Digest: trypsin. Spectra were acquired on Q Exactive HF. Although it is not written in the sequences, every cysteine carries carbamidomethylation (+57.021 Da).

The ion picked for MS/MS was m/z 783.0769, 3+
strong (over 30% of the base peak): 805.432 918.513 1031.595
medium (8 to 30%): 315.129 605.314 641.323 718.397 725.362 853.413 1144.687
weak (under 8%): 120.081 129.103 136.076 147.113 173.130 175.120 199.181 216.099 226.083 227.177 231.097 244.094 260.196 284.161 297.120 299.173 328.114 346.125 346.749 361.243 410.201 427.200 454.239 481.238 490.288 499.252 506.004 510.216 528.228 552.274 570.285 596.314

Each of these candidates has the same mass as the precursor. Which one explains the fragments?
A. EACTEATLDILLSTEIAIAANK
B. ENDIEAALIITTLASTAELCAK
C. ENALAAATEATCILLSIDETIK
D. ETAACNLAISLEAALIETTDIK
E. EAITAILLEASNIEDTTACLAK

Choice C, ENALAAATEATCILLSIDETIK. Looking at matched b and y ions, we get 1 for A, 2 for B, 15 for C, 3 for D and 1 for E.

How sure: 0.99
Annotation: y1+ = 147.113, y2+ = 260.196, y3+ = 361.243, y4+ = 490.288, y5+ = 605.314, y6+ = 718.397, y7+ = 805.432, y8+ = 918.513, y9+ = 1031.595, y10+ = 1144.687, b2+ = 244.094, b3+ = 315.129, b5+ = 499.252, b6+ = 570.285, b7+ = 641.323, y1-H2O+ = 129.103, b2-H2O+ = 226.083, b3-H2O+ = 297.120, b4-H2O+ = 410.201, b5-H2O+ = 481.238, b6-H2O+ = 552.274, b9-H2O+ = 853.413, a2+ = 216.099, int IL-CO = 199.181, int IL = 227.177, int TE = 231.097, int NAL = 299.173, int DET-H2O = 328.114, int DET = 346.125